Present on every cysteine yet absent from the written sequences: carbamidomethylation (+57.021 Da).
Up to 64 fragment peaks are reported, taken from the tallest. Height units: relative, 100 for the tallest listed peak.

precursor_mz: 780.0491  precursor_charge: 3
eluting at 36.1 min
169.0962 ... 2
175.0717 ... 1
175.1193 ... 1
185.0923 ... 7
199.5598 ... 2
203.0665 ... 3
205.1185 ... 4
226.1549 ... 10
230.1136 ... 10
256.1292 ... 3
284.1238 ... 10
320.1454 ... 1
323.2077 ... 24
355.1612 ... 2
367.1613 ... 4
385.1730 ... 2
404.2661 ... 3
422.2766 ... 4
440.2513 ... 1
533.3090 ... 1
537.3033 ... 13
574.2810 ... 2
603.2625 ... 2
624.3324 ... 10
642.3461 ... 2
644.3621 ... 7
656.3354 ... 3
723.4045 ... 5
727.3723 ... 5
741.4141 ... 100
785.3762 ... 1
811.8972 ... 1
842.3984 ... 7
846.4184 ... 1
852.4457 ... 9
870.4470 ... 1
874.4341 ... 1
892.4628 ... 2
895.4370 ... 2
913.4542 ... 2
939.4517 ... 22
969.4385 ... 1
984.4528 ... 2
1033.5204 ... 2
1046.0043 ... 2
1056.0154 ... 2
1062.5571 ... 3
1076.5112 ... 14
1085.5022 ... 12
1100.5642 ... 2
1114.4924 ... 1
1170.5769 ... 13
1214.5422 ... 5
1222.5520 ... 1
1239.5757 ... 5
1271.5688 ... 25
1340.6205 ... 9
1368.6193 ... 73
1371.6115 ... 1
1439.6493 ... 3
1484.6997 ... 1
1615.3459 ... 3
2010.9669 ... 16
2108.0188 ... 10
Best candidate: SAAPGETVSRPDHYEPPKVDSV (90%)
Mods: none | Mass error: +0.8 ppm | Matched intensity: 48% | Bond coverage: 8 of 21 | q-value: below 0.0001 | Protein: Small ribosomal subunit protein eS1 (G4M051) | Location: 238-259
Fragment annotation: [(205.1185, "y2"), (320.1454, "y3"), (644.3621, "y6"), (741.4141, "y7"), (1033.5204, "y9"), (1170.5769, "y10"), (913.4542, "y16 2+"), (230.1136, "b3"), (723.4045, "y7-H2O"), (852.4457, "y8-H2O"), (1046.0043, "y19-H2O 2+"), (939.4517, "b10-NH3"), (284.1238, "int(PGE)"), (323.2077, "int(PPK)"), (355.1612, "int(APGE)"), (385.1730, "int(PGET)"), (422.2766, "int(PPKV)"), (440.2513, "int(PKVD)"), (537.3033, "int(PPKVD)"), (624.3324, "int(PPKVDS)")]

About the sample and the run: Origin (species): Schistosoma mansoni. Recorded for this sample: material: esophageal fragment; time: adult, 45 days after mouse infection. Proteins were cut into peptides with trypsin.